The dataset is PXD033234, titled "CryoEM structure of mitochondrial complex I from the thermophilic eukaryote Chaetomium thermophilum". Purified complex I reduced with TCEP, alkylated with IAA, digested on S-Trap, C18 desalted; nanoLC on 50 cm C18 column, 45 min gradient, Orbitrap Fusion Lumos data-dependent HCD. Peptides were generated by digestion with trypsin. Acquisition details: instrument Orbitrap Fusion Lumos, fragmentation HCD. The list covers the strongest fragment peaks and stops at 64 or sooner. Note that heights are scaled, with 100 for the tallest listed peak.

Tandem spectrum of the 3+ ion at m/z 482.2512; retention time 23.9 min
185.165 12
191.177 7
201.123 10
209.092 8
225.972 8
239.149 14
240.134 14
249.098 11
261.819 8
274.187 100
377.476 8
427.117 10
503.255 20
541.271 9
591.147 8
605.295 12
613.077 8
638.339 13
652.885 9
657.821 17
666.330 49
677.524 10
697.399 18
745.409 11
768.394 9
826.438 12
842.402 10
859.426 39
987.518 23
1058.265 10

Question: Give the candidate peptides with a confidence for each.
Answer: {"LSEQKDQLNDVR": "99%"}

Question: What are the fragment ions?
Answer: 201.123 b2, 274.187 y2, 503.255 y4, 657.821 y11-NH3^2, 666.330 y11^2, 842.402 y7-NH3, 859.426 y7, 987.518 y8

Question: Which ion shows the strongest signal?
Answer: m/z 274.187, ion y2, the last 2 residues (VR), charge 1+.

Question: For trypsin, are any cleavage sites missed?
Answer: Cleavage was missed after K5, for a total of 1.

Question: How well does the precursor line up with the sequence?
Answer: Against the calculated m/z of 482.2512, the error is 0.0 ppm.

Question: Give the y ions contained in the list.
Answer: y2, y4, y7, y8 and y11.